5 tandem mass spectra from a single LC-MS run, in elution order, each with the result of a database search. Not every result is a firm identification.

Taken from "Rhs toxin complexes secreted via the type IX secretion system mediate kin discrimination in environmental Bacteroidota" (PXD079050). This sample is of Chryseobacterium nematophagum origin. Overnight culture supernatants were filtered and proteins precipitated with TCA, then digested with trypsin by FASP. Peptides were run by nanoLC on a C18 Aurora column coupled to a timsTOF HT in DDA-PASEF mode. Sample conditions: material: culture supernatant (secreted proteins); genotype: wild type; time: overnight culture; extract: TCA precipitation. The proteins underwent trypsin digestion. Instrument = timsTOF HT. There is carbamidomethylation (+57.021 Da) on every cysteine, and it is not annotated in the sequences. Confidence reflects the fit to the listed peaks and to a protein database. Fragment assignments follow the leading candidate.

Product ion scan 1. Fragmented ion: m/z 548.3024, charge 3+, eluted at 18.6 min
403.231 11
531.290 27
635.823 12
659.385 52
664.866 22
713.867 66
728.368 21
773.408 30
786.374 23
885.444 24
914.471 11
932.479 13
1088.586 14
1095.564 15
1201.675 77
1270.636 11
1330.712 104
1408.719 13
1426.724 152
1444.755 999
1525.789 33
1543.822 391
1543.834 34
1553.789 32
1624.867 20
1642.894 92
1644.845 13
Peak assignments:
mz,ion
1444.76,y12
1543.82,y13
1330.71,y11
1642.89,precursor
1201.68,y10
659.39,y5
531.29,y4
1088.59,y9
932.48,y8
403.23,y3
914.47,y8-H2O
Potential peptides:
1) VVNQ[+0.9840]IRGTN[+0.9840]KQEVR	good, 85%
2) VVN[+0.9840]QIRGTN[+0.9840]KQEVR	speculative, 5%
Precursor mass error: +3.4 ppm | Source protein: T9SS C-terminal target domain-containing protein (D1632_04965, A0A3M7LFJ5)

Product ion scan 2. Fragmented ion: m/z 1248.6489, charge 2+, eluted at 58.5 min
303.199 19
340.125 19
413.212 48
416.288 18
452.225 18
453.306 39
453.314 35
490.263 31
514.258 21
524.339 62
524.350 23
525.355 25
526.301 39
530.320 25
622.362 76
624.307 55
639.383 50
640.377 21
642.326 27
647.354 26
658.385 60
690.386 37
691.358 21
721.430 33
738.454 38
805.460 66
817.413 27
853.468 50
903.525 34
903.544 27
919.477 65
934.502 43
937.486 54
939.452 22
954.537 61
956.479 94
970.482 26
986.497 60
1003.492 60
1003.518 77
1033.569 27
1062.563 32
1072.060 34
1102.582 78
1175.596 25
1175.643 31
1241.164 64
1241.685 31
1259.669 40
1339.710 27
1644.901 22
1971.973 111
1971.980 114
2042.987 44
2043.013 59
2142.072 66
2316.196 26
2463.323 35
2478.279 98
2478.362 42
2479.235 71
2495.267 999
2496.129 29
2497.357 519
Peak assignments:
mz,ion
956.48,b9
805.46,y7
919.48,y16-NH3^2+
658.39,y6
624.31,b6-H2O
413.21,b4
934.50,y8
1062.56,y9
1175.64,y10
642.33,b6
530.32,y5
939.45,b9-NH3
514.26,b5
303.20,y3
416.29,y4
Potential peptides:
1) ANQVTQSNITTYLQQ[+0.9840]FQNLGVK	good, 85%
2) other	speculative, 15%
Precursor mass error: +7.1 ppm

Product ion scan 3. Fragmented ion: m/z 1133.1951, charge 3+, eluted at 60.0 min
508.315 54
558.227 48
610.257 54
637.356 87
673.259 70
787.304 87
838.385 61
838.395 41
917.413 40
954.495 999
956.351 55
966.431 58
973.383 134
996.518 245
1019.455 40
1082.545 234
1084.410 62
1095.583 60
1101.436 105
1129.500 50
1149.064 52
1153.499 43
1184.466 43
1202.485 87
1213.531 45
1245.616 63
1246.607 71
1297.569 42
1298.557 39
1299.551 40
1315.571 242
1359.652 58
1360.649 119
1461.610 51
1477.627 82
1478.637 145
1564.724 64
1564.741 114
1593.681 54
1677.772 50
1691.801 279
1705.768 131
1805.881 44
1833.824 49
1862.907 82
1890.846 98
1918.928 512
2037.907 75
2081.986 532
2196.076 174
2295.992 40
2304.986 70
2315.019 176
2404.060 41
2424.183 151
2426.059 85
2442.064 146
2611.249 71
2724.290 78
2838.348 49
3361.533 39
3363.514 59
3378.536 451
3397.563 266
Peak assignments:
mz,ion
954.50,y8
2081.99,y18
1918.93,y17
1691.80,y14
1315.57,b10
1082.55,y9
2315.02,b19
2424.18,y21
1478.64,b11
973.38,b7
1705.77,b14
1360.65,y11 13C
1101.44,b8
1890.85,b16
1202.49,b9
787.30,b6
637.36,y5
2426.06,b20-NH3
2724.29,y23
2037.91,b17
673.26,b5
1245.62,y10
1084.41,b8-NH3
1359.65,y11
956.35,b7-NH3
508.32,y4
1461.61,b11-NH3
1677.77,a14
1833.82,b15
558.23,b4
1184.47,b9-H2O
1297.57,b10-H2O
1299.55,b10-NH3 13C
1298.56,b10-NH3
Potential peptides:
1) ENQWDNWQTLYGGIQGFNYQPGYEYVVK selected as M+1	fair, 80%
2) ENQWDNWQTLYGGIQGFN[+0.9840]YQPGYEYVVK	speculative, 5%

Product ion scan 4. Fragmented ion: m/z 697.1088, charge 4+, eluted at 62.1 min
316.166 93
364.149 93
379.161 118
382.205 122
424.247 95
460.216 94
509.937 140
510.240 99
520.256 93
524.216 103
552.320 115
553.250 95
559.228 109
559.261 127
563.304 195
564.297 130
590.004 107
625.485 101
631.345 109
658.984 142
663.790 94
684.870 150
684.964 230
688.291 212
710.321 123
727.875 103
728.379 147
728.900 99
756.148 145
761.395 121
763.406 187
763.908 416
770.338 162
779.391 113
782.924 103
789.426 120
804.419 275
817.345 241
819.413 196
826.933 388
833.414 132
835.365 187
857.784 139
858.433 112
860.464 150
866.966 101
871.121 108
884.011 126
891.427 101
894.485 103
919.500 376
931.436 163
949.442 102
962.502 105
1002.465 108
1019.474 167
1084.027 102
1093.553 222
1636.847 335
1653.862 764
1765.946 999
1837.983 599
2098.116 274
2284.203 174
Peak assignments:
mz,ion
1653.86,y15
1837.98,y17
919.50,y17^2+
1636.85,y15-NH3
804.42,y7
2098.12,y19
817.35,b7-H2O
688.29,b6
563.30,y10^2+
763.41,y14^2+
835.37,b7
2284.20,y21
1019.47,b9
728.38,y13^2+ 13C
559.26,b5
858.43,y8-NH3
727.88,y13^2+
Potential peptides:
1) WDSLGEFLALQASLEHLAQ[+0.9840]TQGNKK	speculative, 30%
2) WDSLGEFLALQASLEHLAQTQ[+0.9840]GNKK	speculative, 30%
3) WDSLGEFLALQASLEHLAQTQGN[+0.9840]KK	speculative, 25%
4) other	speculative, 15%

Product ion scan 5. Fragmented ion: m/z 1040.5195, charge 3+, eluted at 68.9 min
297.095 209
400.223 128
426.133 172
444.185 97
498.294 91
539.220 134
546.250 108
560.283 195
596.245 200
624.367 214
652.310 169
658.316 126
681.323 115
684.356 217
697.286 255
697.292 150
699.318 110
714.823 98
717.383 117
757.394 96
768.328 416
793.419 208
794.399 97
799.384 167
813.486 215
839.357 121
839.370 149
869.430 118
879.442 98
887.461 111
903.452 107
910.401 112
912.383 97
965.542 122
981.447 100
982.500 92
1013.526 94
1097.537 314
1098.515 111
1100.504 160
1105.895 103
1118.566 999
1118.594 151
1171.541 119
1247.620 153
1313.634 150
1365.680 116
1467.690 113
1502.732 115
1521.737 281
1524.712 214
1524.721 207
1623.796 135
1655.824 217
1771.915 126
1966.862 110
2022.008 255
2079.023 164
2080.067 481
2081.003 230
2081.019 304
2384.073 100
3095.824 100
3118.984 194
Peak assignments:
mz,ion
1521.74,b16-H2O
2022.01,y20
2081.00,b21-NH3
560.28,y11^2+
652.31,b7
799.38,b8
1247.62,y12
869.43,y17-NH3^2+
1365.68,b14
681.32,y7
1098.52,b11
794.40,y8
Potential peptides:
1) AGFYGGVFAN[+0.9840]IPVASSFSVQPEVLYN[+0.9840]GAGAK	tentative, 55%
2) AGFYGGVFAN[+0.9840]IPVASSFSVQ[+0.9840]PEVLYNGAGAK	speculative, 25%
3) other	speculative, 20%